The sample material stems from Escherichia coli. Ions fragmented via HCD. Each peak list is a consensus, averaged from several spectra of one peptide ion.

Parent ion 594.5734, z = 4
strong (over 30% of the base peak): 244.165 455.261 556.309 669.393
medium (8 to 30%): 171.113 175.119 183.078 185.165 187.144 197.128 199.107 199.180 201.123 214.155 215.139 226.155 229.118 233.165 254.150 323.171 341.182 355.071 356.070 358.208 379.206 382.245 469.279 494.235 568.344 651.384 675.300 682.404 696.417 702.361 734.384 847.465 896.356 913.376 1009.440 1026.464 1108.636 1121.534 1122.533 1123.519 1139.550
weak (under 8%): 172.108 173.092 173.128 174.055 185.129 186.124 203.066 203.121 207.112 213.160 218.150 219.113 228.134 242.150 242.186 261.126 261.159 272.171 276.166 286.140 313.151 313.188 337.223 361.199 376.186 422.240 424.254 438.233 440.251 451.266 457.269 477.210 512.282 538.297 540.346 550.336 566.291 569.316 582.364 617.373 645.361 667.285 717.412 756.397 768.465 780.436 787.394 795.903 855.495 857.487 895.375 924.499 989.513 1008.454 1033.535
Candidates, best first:
#1 QIHDW(+3.99)NDLIKPGVSVITPNPK | 0.99
PTMs: oxidation to kynurenine on W5
Share of listed intensity explained: 64%
Backbone bonds with an ion: 14 of 20
Order not fixed by the main ion series: Q1-I2, W5-D7, P11-V13, P20-K21
Ions assigned: 171.113: int. TP-CO, 185.165: int. VI-CO, 187.144: int. IT-CO, 197.128: int. IT-H2O, 199.107: int. TP, 201.123: int. DL-CO, 213.160: int. VI, 214.155: a2, 215.139: int. IT, 226.155: y2-H2O, 228.134: y4(2+), 229.118: int. DL, 242.150: b2, 242.186: int. IK, 244.165: y2, 254.150: int. PGV, 313.151: int. TPN, 341.182: y3-NH3, 358.208: y3, 361.199: b3-H2O, 379.206: b3, 382.245: int. KPGV, 438.233: y4-NH3, 440.251: int. PGVSV, 455.261: y4, 477.210: b4-NH3, 494.235: b4, 538.297: y5-H2O, 556.309: y5, 651.384: y6-H2O, 667.285: b5-NH3, 669.393: y6, 702.361: b12-H2O(2+), 768.465: y7, 795.903: b14-NH3(2+), 855.495: y8, 895.375: b7-H2O, 896.356: b7-NH3, 913.376: b7, 1008.454: b8-H2O, 1009.440: b8-NH3, 1026.464: b8, 1108.636: y11, 1121.534: b9-H2O, 1139.550: b9